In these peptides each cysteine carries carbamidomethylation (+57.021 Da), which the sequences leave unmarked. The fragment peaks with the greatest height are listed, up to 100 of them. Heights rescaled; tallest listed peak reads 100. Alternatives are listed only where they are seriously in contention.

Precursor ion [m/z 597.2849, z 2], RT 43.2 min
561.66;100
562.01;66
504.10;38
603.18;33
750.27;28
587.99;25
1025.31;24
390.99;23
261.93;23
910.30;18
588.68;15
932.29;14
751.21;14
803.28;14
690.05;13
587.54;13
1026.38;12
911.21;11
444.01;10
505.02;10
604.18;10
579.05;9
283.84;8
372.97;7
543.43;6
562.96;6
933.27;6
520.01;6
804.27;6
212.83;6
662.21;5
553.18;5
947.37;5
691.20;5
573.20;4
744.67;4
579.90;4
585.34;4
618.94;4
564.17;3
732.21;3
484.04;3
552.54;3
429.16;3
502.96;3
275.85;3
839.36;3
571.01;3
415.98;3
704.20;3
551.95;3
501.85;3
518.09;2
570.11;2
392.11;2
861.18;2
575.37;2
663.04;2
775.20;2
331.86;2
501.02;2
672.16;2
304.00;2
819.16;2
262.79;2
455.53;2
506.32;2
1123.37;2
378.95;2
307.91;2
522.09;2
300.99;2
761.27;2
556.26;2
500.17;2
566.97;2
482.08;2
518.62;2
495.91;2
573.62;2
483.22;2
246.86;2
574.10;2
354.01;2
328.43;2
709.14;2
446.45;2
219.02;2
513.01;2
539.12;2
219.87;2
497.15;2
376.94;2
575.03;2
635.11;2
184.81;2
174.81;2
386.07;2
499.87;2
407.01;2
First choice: APDCFVIESR, probability 0.99
Modified residues: only the fixed ones
Formula: C51H80N14O17S
Monoisotopic mass: 1192.5547 Da
Mass error: +0.5 ppm
Bonds covered: 8 of 9
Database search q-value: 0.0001
Measured neutral mass: 1192.555 Da
Order not fixed by the main ion series: S9-R10
Fragment ions: 261.93 y2; 372.97 y3-H2O; 390.99 y3; 392.11 y3 13C; 415.98 a4; 444.01 b4; 504.10 y4; 505.02 y4 13C; 561.66 y9^2; 587.99 precursor-H2O^2; 603.18 y5; 604.18 y5 13C; 672.16 b6-H2O; 690.05 b6; 691.20 b6 13C; 732.21 y6-H2O; 750.27 y6; 751.21 y6 13C; 775.20 a7; 803.28 b7; 804.27 b7 13C; 910.30 y7; 911.21 y7 13C; 932.29 b8; 933.27 b8 13C; 1025.31 y8; 1026.38 y8 13C

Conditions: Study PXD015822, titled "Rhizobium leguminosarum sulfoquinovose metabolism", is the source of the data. Origin (species): Rhizobium cf. leguminosarum. The sample: material: whole cell lysate; treatment: sulfoquinovose. The protein sample was treated with trypsin for digestion. Instrument and fragmentation method: LTQ Orbitrap Elite, CID. Fragments were measured at unit resolution, so match them within 0.5 m/z.